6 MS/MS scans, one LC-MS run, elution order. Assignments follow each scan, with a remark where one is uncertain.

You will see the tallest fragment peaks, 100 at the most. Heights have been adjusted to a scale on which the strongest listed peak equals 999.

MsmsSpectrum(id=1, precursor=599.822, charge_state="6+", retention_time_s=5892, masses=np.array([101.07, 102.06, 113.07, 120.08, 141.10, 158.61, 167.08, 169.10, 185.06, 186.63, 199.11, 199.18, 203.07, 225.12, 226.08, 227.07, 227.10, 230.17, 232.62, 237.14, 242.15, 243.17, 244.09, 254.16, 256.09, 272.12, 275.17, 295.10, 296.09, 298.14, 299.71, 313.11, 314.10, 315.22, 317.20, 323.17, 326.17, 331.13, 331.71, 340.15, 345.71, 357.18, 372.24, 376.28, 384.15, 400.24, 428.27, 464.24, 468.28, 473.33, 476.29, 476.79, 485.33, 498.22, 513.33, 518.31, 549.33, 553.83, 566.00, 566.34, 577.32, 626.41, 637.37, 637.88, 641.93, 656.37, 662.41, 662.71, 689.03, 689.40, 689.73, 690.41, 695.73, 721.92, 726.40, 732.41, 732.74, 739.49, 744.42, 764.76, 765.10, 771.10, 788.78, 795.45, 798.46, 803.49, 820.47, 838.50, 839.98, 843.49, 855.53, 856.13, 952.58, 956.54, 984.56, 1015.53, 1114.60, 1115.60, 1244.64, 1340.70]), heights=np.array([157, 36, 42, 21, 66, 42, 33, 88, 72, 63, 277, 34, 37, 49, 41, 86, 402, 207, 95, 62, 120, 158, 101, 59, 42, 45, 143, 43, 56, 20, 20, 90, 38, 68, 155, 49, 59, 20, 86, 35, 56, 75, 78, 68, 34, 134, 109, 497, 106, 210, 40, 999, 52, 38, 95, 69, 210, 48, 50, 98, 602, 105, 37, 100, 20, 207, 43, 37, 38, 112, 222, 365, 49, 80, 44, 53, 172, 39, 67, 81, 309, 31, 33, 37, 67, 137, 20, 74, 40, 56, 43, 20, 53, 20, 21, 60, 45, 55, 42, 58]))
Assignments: 376.28 (y1 +K(+229.16)) | 473.33 (y2 +P) | 315.22 (y3++ +R) | 855.53 (y5 +PE) | 428.27 (y5++) | 952.58 (y6 +P) | 476.79 (y6++) | 689.03 (y17+++) | 317.20 (b1 +(+229.16)-S) | 464.24 (b2 +M(+15.99)) | 577.32 (b3 +I) | 690.41 (b4 +I) | 803.49 (b5 +L) | 838.50 (y5-NH3) | 468.28 (y6-NH3++) | 518.31 (y7-H3PO4++) | 553.83 (y8-H3PO4++) | 637.88 (y10-H3PO4++) | 721.92 (y12-H3PO4++) | 400.24 (b2-CH4SO) | 513.33 (b3-CH4SO) | 626.41 (b4-CH4SO) | 739.49 (b5-CH4SO) | 1115.60 (b8-H2O) | 549.33 (a3) | 662.41 (a4) | 141.10 (internal-AP-CO) | 169.10 (internal-AP) | 185.06 (internal-DS-H2O) | 199.11 (internal-PE-CO) | 203.07 (internal-DS) | 227.10 (internal-PE) | 242.15 (internal-LQ) | 244.09 (internal-QD) | 254.16 (internal-PR) | 272.12 (internal-VGD) | 298.14 (internal-APE) | 313.11 (internal-QDS-H2O) | 326.17 (internal-PEV) | 331.13 (internal-QDS) | 357.18 (internal-LQD) | 498.22 (internal-PEVGD) | 101.07 (Imm-Q) | 102.06 (Imm-E) | 230.17 (tag ion)
Assignment: (+229.16)-SM(+15.99)IILQDSAPEVGDVPRPAPAAT(+79.97)PPERPK(+229.16)
Confidence in the match: almost certain
Chemical formula: C149[13C]8H260N39[15N]2O50PS; Species: Mus musculus; Precursor neutral mass: 3592.888 Da; Order not shown by the fragments: Q6-V12, G13-T23, P25-E26

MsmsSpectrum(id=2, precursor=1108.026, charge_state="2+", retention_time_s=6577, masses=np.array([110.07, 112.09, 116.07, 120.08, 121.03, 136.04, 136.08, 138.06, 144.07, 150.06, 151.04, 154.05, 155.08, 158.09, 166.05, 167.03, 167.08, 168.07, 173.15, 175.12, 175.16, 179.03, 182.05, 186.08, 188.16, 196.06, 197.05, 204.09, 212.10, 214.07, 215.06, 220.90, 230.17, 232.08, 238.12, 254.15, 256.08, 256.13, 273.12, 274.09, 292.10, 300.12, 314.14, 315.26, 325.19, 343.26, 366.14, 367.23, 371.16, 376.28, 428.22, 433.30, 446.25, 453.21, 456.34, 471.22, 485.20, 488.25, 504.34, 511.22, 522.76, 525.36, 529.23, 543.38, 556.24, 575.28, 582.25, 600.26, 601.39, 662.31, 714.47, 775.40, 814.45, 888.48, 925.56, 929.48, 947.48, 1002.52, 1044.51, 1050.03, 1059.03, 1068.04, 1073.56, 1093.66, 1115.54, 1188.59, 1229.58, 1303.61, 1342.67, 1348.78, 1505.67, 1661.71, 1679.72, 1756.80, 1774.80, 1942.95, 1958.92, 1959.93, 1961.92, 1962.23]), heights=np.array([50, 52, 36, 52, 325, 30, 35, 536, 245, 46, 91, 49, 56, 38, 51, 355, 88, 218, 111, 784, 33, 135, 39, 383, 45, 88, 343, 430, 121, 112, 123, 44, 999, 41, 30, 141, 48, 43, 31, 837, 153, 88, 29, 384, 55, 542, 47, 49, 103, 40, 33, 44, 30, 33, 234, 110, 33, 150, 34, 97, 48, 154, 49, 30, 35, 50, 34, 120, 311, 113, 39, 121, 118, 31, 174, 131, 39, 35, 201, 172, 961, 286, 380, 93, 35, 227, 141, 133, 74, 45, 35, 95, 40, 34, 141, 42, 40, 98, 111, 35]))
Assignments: 175.12 (y1 +R) | 488.25 (y4 +PTD) | 575.28 (y5 +S) | 662.31 (y6 +S) | 775.40 (y7 +L) | 888.48 (y8 +I) | 1002.52 (y9 +N) | 1073.56 (y10 +A) | 1188.59 (y11 +D) | 1303.61 (y12 +D) | 1505.67 (y14 +SD) | 343.26 (b1 +(+229.16)-L) | 456.34 (b2 +L) | 543.38 (b3 +S) | 158.09 (y1-NH3) | 273.12 (y2-NH3) | 471.22 (y4-NH3) | 1661.71 (y16-H3PO4) | 525.36 (b3-H2O) | 814.45 (b6-H3PO4) | 929.48 (b7-H3PO4) | 1044.51 (b8-H3PO4) | 1115.54 (b9-H3PO4) | 1229.58 (b10-H3PO4) | 1342.67 (b11-H3PO4) | 1942.95 (b17-H3PO4) | 315.26 (a1) | 1059.03 (prec-H3PO4++) | 314.14 (internal-PTD) | 112.09 (Imm-R-NH3) | 230.17 (tag ion)
Assignment: (+229.16)-LLSS(+79.97)SDDDANILSSPTDR
Confidence in the match: more likely than not
Alternatives: (+229.16)-LLS(+79.97)SSDDDANILSSPTDR (less likely); (+229.16)-LLSSS(+79.97)DDDANILSSPTDR (less likely)
Species: Mus musculus; Precursor neutral mass: 2214.037 Da

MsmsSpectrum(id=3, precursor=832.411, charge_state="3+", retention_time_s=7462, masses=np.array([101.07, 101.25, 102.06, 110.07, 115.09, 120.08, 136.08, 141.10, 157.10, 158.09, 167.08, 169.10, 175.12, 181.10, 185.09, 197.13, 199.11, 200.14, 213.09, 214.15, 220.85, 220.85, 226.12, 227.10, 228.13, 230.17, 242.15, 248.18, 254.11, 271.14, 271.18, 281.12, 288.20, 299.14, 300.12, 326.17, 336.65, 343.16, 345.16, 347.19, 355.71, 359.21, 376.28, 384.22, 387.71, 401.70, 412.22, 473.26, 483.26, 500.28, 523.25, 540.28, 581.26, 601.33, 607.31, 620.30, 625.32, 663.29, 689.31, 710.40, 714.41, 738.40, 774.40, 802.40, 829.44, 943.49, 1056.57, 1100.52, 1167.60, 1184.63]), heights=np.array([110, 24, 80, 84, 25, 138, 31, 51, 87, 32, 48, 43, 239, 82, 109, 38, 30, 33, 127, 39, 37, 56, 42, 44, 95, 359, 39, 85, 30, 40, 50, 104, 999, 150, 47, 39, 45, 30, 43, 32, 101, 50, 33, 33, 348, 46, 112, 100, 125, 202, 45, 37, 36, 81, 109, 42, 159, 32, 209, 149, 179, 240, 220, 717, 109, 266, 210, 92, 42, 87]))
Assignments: 175.12 (y1 +R) | 288.20 (y2 +L) | 500.28 (y4 +PD) | 601.33 (y5 +T) | 714.41 (y6 +L) | 829.44 (y7 +D) | 943.49 (y8 +N) | 1056.57 (y9 +L) | 1184.63 (y10 +Q) | 359.21 (b1 +(+229.16)-E) | 473.26 (b2 +N) | 620.30 (b3 +M(+15.99)) | 158.09 (y1-NH3) | 271.18 (y2-NH3) | 483.26 (y4-NH3) | 1167.60 (y10-NH3) | 689.31 (b4-H3PO4) | 802.40 (b5-H3PO4) | 1100.52 (b8-H3PO4) | 157.10 (internal-PS-CO) | 167.08 (internal-PS-H2O) | 181.10 (internal-TP-H2O) | 185.09 (internal-PS) | 199.11 (internal-TP) | 200.14 (internal-NL-CO) | 213.09 (internal-PD) | 214.15 (internal-LQ-CO) | 228.13 (internal-NL) | 242.15 (internal-LQ) | 281.12 (internal-PSN-H2O) | 299.14 (internal-PSN) | 326.17 (internal-PDL) | 343.16 (internal-LND) | 412.22 (internal-LPSN) | 540.28 (internal-PSNLQ) | 101.07 (Imm-Q) | 102.06 (Imm-E) | 230.17 (tag ion)
Assignment: (+229.16)-ENM(+15.99)S(+79.97)LPSNLQLNDLTPDLR
Confidence in the match: almost certain
Chemical formula: C99[13C]4H173N27[15N]O39PS; Species: Mus musculus; Precursor neutral mass: 2494.211 Da; Order not shown by the fragments: S4-L9, P16-D17

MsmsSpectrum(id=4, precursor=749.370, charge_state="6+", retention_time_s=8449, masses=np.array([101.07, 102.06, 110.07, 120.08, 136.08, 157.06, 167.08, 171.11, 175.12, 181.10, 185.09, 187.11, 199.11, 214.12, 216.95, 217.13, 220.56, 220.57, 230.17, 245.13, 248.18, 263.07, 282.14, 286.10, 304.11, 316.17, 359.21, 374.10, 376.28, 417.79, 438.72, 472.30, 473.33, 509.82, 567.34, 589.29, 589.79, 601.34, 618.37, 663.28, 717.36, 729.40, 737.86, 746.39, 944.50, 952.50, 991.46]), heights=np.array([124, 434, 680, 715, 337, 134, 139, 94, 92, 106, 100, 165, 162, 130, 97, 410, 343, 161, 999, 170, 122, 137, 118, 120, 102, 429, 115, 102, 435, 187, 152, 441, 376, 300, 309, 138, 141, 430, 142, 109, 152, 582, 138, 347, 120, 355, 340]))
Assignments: 376.28 (y1 +K(+229.16)) | 417.79 (y3++ +TK(+229.16)) | 737.86 (y8++) | 359.21 (b1 +(+229.16)-E) | 472.30 (b2 +L) | 601.34 (b3 +E) | 729.40 (b4 +Q) | 991.46 (b6 +M(+15.99)D) | 509.82 (y5-H3PO4++) | 567.34 (y6-H3PO4++) | 746.39 (y9-H3PO4++) | 952.50 (y13-H3PO4++) | 286.10 (internal-SSE-H2O) | 304.11 (internal-SSE) | 316.17 (internal-PFA) | 101.07 (Imm-Q) | 102.06 (Imm-E) | 120.08 (Imm-F) | 230.17 (tag ion)
Assignment: (+229.16)-ELEQM(+15.99)DVSSEVNIVNPFALEPTTLDNEDS(+79.97)DTK(+229.16)K(+229.16)
Confidence in the match: highly likely
Chemical formula: C181[13C]12H312N42[15N]3O72PS; Species: Mus musculus; Precursor neutral mass: 4490.176 Da; Order not shown by the fragments: M5-D6, V7-D25, N26-D30, T31-K32

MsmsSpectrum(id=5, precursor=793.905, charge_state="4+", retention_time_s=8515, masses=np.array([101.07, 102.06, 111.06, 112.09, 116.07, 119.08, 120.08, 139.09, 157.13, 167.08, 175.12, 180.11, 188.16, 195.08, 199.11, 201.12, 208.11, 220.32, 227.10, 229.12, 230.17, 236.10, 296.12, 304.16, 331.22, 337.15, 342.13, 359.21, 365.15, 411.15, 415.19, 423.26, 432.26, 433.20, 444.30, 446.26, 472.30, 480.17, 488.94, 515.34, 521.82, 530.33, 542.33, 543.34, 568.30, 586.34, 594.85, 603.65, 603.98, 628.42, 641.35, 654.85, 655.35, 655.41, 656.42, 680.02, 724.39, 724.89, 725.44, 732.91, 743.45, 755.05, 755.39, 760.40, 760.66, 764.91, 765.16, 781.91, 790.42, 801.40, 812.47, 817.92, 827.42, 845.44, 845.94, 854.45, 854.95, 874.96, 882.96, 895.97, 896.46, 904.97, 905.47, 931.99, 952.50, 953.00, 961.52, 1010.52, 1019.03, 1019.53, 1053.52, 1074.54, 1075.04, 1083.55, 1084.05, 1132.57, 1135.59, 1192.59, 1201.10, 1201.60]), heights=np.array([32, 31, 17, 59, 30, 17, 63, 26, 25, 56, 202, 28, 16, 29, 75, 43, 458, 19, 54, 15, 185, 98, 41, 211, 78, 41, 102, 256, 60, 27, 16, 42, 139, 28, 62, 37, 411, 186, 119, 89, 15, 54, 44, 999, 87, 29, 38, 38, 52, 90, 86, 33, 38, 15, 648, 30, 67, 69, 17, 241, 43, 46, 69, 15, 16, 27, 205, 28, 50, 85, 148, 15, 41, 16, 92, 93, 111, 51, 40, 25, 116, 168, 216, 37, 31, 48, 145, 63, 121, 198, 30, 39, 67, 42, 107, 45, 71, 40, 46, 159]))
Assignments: 175.12 (y1 +R) | 304.16 (y2 +E) | 433.20 (y3 +E) | 530.33 (y6++ +LK(+229.16)R) | 594.85 (y7++ +E) | 732.91 (y9++ +FE) | 488.94 (y9+++) | 790.42 (y10++ +D) | 854.45 (y11++ +Q) | 904.97 (y12++ +T) | 603.65 (y12+++) | 961.52 (y13++ +L) | 641.35 (y13+++) | 1019.03 (y14++ +D) | 1083.55 (y15++ +E) | 755.05 (y16+++ +P) | 359.21 (b1 +(+229.16)-E) | 472.30 (b2 +L) | 543.34 (b3 +A) | 656.42 (b4 +L) | 743.45 (b5 +S) | 415.19 (y3-H2O) | 521.82 (y6-NH3++) | 586.34 (y7-NH3++) | 724.39 (y9-NH3++) | 781.91 (y10-NH3++) | 845.44 (y11-H2O++) | 845.94 (y11-NH3++) | 895.97 (y12-H2O++) | 896.46 (y12-NH3++) | 952.50 (y13-H2O++) | 953.00 (y13-NH3++) | 1010.52 (y14-NH3++) | 1074.54 (y15-H2O++) | 1075.04 (y15-NH3++) | 725.44 (b5-H2O) | 812.47 (b6-H3PO4) | 331.22 (a1) | 444.30 (a2) | 515.34 (a3) | 628.42 (a4) | 199.11 (internal-PE-CO) | 201.12 (internal-LS) | 227.10 (internal-PE) | 229.12 (internal-DL) | 342.13 (internal-PED) | 101.07 (Imm-Q) | 102.06 (Imm-E) | 112.09 (Imm-R-NH3) | 120.08 (Imm-F) | 230.17 (tag ion) | 603.98 (y12+++ isotope) | 724.89 (y9-NH3++ isotope) | 755.39 (y16+++ isotope) | 854.95 (y11++ isotope) | 905.47 (y12++ isotope) | 1019.53 (y14++ isotope) | 1084.05 (y15++ isotope)
Assignment: (+229.16)-ELALSS(+79.97)PEDLTQDFEELK(+229.16)REER
Confidence in the match: almost certain
Chemical formula: C128[13C]8H221N32[15N]2O50P; Species: Mus musculus; Precursor neutral mass: 3171.591 Da; Order not shown by the fragments: F14-E15, L17-R19

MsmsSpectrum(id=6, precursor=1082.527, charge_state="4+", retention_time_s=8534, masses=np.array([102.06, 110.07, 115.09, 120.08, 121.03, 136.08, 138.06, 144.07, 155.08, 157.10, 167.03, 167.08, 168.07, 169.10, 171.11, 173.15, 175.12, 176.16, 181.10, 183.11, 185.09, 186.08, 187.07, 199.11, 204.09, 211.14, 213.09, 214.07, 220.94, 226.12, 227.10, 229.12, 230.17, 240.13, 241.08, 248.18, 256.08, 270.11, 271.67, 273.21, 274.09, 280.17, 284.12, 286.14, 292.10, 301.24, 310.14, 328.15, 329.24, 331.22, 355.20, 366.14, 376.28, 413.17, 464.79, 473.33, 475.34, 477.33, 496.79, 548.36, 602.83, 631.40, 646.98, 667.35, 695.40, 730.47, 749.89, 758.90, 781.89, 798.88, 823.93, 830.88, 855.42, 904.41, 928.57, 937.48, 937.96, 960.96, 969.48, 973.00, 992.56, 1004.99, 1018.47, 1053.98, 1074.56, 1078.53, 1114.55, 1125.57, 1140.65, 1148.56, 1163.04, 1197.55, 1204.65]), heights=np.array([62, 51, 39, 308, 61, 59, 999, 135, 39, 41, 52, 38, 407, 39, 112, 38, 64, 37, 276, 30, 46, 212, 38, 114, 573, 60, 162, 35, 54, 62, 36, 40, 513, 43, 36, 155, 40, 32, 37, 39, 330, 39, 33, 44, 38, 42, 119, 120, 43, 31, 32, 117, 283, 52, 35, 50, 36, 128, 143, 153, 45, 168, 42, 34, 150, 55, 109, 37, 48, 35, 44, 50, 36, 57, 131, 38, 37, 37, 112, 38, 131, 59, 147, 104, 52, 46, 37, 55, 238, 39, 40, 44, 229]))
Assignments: 376.28 (y1 +K(+229.16)) | 477.33 (y2 +T) | 548.36 (y3 +A) | 695.40 (y4 +M(+15.99)) | 992.56 (y7 +PTV) | 496.79 (y7++) | 1204.65 (y9 +PD) | 602.83 (y9++) | 830.88 (b9++) | 904.41 (b10++ +F) | 960.96 (b11++ +I) | 1018.47 (b12++ +D) | 1053.98 (b13++ +A) | 1163.04 (b15++ +FA) | 631.40 (y4-CH4SO) | 730.47 (y5-CH4SO) | 928.57 (y7-CH4SO) | 464.79 (y7-CH4SO++) | 1140.65 (y9-CH4SO) | 667.35 (b7-H3PO4++) | 781.89 (b9-H3PO4++) | 855.42 (b10-H3PO4++) | 969.48 (b12-H3PO4++) | 1004.99 (b13-H3PO4++) | 1078.53 (b14-H3PO4++) | 1197.55 (b16-H2O++) | 331.22 (a1) | 286.14 (internal-SPT) | 310.14 (internal-PDP) | 328.15 (internal-PTE) | 102.06 (Imm-E) | 120.08 (Imm-F) | 230.17 (tag ion)
Assignment: (+229.16)-EM(+15.99)TK(+229.16)WNS(+79.97)NDFIDAFASPTEVEGVPDPTVM(+15.99)ATK(+229.16)
Confidence in the match: about even
Alternatives: (+229.16)-EM(+15.99)T(+79.97)K(+229.16)WNSNDFIDAFASPTEVEGVPDPTVM(+15.99)ATK(+229.16) (less likely)
Species: Mus musculus; Precursor neutral mass: 4326.079 Da

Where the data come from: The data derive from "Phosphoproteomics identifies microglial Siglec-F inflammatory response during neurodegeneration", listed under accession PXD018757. The sample was prepared from Mus musculus. Urea lysis, trypsin digestion, TMT 6/10-plex labelling, pTyr IP plus IMAC, pSer/pThr motif IP, high-pH fractionation, Fe-NTA; nanoLC-MS/MS on Q Exactive Plus/HF-X Orbitrap, HCD. Recorded for this sample: method: TMT labelled, phosphopeptide enrichment, LC-MS/MS. Proteins were digested with trypsin. Fragmented by HCD.